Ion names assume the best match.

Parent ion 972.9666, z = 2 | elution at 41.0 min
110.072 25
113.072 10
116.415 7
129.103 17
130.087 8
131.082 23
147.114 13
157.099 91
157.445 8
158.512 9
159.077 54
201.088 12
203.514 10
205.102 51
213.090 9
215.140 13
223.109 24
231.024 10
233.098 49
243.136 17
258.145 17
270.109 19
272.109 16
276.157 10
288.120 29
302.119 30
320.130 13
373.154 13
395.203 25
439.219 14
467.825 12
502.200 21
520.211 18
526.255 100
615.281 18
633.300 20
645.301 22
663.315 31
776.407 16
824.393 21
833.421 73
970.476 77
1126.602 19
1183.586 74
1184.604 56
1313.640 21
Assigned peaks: 147.114 (y1 +K); 276.157 (y2 +E); 439.219 (y3 +Y); 526.255 (y4 +S); 663.315 (y5 +H); 776.407 (y6 +L); 833.421 (y7 +G); 970.476 (y8 +H); 1183.586 (y11 +GGV); 233.098 (b2 +TM); 320.130 (b3 +S); 520.211 (b5 +AQ(deam)); 633.300 (b6 +I); 129.103 (y1-H2O); 130.087 (y1-NH3); 258.145 (y2-H2O); 645.301 (y5-H2O); 302.119 (b3-H2O); 373.154 (b4-H2O); 502.200 (b5-H2O); 615.281 (b6-H2O); 205.102 (a2); 131.082 (SA-CO internal); 157.099 (GV internal); 159.077 (SA internal); 201.088 (AQ(deam) internal); 215.140 (Q(deam)I-CO internal); 243.136 (Q(deam)I internal); 270.109 (SAQ(deam)-H2O internal); 288.120 (SAQ(deam) internal); 110.072 (imm(H))
Putative peptide: TMSAQ(deam)IEGGVHGLHSYEK, probability 0.99
Calculated mass: 1943.9047 Da | Share of listed intensity explained: 79% | Bond coverage: 13 of 17 | Protein match: Inosine-5'-monophosphate dehydrogenase 1 (IMPDH1, P20839) | Residues: 494-511

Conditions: The sample material stems from Homo sapiens. Proteins were subjected to digestion with trypsin. Fragmentation type: HCD.